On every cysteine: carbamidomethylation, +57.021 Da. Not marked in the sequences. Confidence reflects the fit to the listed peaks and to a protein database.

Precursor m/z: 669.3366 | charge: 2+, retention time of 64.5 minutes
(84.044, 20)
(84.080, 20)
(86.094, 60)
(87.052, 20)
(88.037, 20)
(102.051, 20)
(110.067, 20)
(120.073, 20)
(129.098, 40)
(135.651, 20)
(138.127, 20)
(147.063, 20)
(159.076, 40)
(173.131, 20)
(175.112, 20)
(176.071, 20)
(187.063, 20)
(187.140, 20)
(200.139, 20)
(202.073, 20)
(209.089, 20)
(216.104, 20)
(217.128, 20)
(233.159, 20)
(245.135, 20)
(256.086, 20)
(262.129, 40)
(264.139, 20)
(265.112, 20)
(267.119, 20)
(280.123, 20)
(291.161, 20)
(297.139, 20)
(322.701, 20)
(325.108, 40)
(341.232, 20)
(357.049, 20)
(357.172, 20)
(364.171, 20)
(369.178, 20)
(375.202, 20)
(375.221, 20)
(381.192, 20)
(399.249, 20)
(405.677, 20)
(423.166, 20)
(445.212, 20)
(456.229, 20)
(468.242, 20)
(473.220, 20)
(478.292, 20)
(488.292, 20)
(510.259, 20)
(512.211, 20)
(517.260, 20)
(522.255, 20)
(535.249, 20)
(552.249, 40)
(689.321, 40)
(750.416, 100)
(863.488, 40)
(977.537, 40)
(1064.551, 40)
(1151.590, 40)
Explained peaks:
375.221 y3
750.416 y6
863.488 y7
977.537 y8
1064.551 y9
1151.590 y10
159.076 a2
375.202 int. NLF
84.080 imm. K-NH3
86.094 imm. L/I
Plausible peptides: {"DASSNLFDLIDK": 0.99}
Mods: none
Monoisotopic mass: 1336.6511 Da
Explained intensity: 26%
Bonds covered: 6 of 11
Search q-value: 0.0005
Order not fixed by the main ion series: D1-A2, F7-L9, I10-K12

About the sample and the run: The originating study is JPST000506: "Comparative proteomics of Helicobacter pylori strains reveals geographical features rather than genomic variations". Sample conditions: organism: Helicobacter pylori. Cleavage enzyme: trypsin.